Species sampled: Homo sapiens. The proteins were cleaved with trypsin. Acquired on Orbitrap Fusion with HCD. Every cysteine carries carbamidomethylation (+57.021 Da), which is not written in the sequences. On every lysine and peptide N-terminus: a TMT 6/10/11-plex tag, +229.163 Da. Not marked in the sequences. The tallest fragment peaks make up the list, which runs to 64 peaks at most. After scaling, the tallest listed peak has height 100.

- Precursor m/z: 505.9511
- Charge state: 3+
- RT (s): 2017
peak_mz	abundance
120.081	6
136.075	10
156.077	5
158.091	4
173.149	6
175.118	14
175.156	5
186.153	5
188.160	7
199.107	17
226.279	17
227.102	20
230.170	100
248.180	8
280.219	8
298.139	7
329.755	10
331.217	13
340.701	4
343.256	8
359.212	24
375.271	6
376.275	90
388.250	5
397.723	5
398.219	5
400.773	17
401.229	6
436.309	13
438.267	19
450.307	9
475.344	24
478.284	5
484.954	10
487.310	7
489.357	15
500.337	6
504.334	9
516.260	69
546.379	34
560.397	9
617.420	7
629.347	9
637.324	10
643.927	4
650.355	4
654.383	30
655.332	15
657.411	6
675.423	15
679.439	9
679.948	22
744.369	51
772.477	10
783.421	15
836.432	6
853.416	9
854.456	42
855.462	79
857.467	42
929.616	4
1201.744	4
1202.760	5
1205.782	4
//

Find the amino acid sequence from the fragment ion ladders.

Charge 3+ and m/z 505.9511 put the neutral mass of the precursor at 1514.831 Da.

Stepping through the y ions from the C-terminus, beginning from water plus a proton (19.018):
y1 376.275: +357.257 = K(+229.16)
y2 475.344: +99.069 = V
y3 546.379: +71.035 = A
y4 675.423: +129.044 = E
y5 772.477: +97.054 = P
Spacing between the final y ion and MH+: 743.36 = a gap that this step does not resolve

The b series is read from the N-terminus and starts from a proton (1.007):
b2 401.229: +400.222 = maybe G + N, after taking off the terminal +229.16; order not shown
b3 516.260: +115.031 = D
b4 629.347: +113.087 = L/I
b5 744.369: +115.022 = D

Sequence with mass gaps: [400.222]DLDPEAVK. L stands for leucine or isoleucine, which have the same mass.

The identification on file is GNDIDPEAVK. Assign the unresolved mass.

400.222: [TMT6plex]-GN, 400.227 by calculation
Total: 1514.835 Da calculated, 1514.831 Da from the precursor.

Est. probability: 0.99
Peak labels:
230.170 tag ion
376.275 y1
516.260 b3
744.369 b5
546.379 y3
475.344 y2
675.423 y4
772.477 y5
629.347 b4
298.139 internal PEA
657.411 y4-18
401.229 b2